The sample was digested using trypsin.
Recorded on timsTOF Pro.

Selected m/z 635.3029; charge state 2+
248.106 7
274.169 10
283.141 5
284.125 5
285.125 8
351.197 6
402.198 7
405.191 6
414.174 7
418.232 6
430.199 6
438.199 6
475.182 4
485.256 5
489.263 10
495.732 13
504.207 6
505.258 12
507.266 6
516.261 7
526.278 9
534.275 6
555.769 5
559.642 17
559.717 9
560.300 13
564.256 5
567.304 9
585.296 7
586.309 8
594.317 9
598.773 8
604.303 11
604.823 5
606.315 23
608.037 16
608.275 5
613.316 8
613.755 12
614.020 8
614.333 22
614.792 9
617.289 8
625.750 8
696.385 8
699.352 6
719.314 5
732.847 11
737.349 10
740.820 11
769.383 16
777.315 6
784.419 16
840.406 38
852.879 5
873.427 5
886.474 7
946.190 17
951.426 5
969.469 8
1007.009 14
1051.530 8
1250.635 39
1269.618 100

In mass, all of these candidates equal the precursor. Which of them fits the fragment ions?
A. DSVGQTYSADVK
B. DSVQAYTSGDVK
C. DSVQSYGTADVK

Choice B (DSVQAYTSGDVK).

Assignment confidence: 99%
Identified fragments: 418.232 y4, 505.258 y5, 606.315 y6, 769.383 y7, 840.406 y8, 534.275 y10^2+, 430.199 b4, 951.426 y9-NH3, 284.125 b3-H2O, 402.198 a4